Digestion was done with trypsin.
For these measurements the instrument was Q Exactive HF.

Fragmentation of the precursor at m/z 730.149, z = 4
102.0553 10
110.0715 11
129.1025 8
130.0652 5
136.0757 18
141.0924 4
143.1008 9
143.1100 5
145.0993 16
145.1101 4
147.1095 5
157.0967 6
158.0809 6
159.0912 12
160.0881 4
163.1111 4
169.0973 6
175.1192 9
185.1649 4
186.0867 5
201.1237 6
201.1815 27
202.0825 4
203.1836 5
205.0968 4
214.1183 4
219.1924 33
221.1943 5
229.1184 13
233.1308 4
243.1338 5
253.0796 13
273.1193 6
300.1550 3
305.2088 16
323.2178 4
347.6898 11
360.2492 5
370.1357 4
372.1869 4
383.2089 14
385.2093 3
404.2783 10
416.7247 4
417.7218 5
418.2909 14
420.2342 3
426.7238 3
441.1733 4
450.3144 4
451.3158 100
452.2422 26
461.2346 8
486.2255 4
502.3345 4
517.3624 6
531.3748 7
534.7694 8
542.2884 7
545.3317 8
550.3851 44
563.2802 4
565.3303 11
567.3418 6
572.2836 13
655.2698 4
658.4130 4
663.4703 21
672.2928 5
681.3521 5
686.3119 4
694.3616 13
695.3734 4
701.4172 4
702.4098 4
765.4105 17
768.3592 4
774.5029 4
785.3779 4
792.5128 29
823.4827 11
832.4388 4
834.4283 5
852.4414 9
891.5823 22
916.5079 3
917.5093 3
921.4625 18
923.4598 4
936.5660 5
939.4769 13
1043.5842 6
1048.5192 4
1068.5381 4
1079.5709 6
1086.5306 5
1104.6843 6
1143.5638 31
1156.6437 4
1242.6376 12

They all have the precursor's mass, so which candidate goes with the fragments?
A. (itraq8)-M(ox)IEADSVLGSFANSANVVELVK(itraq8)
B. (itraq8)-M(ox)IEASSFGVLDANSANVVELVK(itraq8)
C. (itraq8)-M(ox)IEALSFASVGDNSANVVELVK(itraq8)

Result: B, (itraq8)-M(ox)IEASSFGVLDANSANVVELVK(itraq8).

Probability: 99%
Explained peaks: {"451.3158": "y1", "550.3851": "y2", "1143.5638": "b8", "792.5128": "y4", "452.2422": "b1", "891.5823": "y5", "663.4703": "y3", "921.4625": "b6-H2O", "765.4105": "b4", "694.3616": "b3", "229.1184": "internal LD", "939.4769": "b6", "1242.6376": "b9", "565.3303": "b2", "102.0553": "immonium E", "852.4414": "b5", "129.1025": "internal GV-CO", "157.0967": "internal GV", "1079.5709": "b8-CH4SO", "273.1193": "internal ANS", "201.1237": "internal LD-CO", "1104.6843": "y7", "1086.5306": "b7", "834.4283": "b5-H2O", "186.0867": "internal AN", "243.1338": "internal IE", "774.5029": "y4-H2O", "205.0968": "internal FG", "1068.5381": "b7-H2O", "202.0825": "internal NS", "214.1183": "internal NV", "372.1869": "internal SANV", "300.1550": "internal LDA", "385.2093": "internal GVLD", "916.5079": "y15++"}